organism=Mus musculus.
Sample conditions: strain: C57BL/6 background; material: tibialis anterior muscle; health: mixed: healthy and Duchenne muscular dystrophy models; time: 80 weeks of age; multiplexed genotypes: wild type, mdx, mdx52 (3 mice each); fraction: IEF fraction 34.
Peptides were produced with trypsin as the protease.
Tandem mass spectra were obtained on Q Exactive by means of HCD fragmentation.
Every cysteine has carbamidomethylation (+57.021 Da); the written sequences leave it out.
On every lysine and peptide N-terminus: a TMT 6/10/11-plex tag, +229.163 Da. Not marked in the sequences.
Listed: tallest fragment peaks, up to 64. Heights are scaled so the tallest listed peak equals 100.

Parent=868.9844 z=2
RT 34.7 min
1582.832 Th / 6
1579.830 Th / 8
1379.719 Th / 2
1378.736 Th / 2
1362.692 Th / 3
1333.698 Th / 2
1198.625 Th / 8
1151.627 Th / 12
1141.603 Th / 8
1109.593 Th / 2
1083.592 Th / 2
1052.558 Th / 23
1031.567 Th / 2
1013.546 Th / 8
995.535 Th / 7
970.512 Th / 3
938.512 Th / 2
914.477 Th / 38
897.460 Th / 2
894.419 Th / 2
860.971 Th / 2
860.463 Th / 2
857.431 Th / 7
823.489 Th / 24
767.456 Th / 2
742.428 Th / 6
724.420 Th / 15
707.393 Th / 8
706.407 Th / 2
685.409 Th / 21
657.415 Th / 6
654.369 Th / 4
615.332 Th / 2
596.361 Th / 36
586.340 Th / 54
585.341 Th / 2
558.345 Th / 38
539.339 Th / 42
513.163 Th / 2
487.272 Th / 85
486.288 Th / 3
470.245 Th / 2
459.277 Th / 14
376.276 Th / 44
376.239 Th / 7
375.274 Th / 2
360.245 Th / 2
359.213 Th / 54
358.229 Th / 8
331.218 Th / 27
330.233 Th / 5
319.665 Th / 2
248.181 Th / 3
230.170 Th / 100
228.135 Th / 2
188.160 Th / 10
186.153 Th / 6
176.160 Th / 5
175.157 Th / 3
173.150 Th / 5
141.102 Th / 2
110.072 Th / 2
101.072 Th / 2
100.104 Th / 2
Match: EQVVGGDVQGYK
Probability: 0.99
Molecular formula: C71[13C]8H127N17[15N]2O24
Monoisotopic mass: 1735.9510 Da
Explained intensity: 85%
Backbone bonds with an ion: 11 of 11
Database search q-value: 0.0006
Protein's organism: Mus musculus
Observed mass: 1735.954 Da
Identified fragments: 230.17 -> tag ion, 487.27 -> b_2, 359.21 -> b_1, 586.34 -> b_3, 376.28 -> y_1, 539.34 -> y_2, 558.35 -> a_3, 914.48 -> b_7, 596.36 -> y_3, 331.22 -> a_1, 823.49 -> y_5, 1052.56 -> y_8, 685.41 -> b_4, 724.42 -> y_4, 459.28 -> a_2, 1151.63 -> y_9, 1141.60 -> b_9, 707.39 -> y_4-NH3, 1198.63 -> b_10, 1013.55 -> b_8, 995.54 -> y_7, 657.42 -> a_4, 742.43 -> b_5, 897.46 -> b_7-NH3, 938.51 -> y_6, 860.97 -> p-NH3++ iso1, 706.41 -> y_4-H2O, 470.25 -> b_2-NH3, 860.46 -> p-NH3++, 101.07 -> immonium Q, 228.14 -> int(QV)